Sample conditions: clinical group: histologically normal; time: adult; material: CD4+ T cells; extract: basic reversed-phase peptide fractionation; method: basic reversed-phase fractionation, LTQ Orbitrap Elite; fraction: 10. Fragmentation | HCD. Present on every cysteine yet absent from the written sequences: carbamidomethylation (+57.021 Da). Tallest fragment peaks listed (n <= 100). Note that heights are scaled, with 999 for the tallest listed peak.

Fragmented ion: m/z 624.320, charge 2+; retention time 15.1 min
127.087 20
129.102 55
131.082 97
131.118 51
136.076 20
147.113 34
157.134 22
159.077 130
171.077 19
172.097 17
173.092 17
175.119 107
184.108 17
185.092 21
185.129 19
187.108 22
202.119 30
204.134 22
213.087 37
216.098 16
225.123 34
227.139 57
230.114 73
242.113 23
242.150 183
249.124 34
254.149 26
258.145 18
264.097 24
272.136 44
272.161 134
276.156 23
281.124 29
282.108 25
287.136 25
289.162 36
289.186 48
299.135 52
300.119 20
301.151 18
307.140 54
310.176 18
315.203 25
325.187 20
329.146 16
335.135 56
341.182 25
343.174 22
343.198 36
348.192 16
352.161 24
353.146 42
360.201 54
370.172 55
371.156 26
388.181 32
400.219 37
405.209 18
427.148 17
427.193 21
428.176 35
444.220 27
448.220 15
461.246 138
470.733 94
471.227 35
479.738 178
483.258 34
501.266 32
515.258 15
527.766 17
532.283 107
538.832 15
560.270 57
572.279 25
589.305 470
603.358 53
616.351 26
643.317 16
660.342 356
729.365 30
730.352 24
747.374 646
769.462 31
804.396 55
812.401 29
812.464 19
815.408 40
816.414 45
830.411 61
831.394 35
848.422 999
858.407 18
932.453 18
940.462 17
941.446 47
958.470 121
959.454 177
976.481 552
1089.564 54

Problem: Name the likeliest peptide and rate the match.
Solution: SAIQTSAGATANR
How sure: 99%

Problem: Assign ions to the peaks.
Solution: 131.082 a2 | 157.134 int(AI-CO) | 159.077 b2 | 173.092 int(AT) | 175.119 y1 | 185.129 int(AI) | 202.119 int(QT-CO) | 216.098 int(SAG) | 230.114 int(QT) | 242.150 int(IQ) | 254.149 b3-H2O | 272.136 y2-NH3 | 272.161 b3 | 287.136 int(TAN) | 289.162 y2 | 301.151 int(AGAT) | 325.187 int(IQT-H2O) | 343.174 y3-NH3 | 343.198 int(IQT) | 360.201 y3 | 388.181 int(QTSA) | 400.219 b4 | 444.220 y4-NH3 | 461.246 y4 | 479.738 y10-H2O++ | 483.258 b5-H2O | 501.266 b5 | 515.258 y5-NH3 | 532.283 y5 | 572.279 y6-NH3 | 589.305 y6 | 643.317 y7-NH3 | 660.342 y7 | 729.365 y8-H2O | 730.352 y8-NH3 | 747.374 y8 | 830.411 y9-H2O | 831.394 y9-NH3 | 848.422 y9 | 958.470 y10-H2O | 959.454 y10-NH3 | 976.481 y10 | 1089.564 y11

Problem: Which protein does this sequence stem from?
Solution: BTB/POZ domain-containing protein KCTD18 (KCTD18, Q6PI47), residues 301 to 313.

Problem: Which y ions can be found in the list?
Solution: y1, y2, y3, y4, y5, y6, y7, y8, y9, y10 and y11.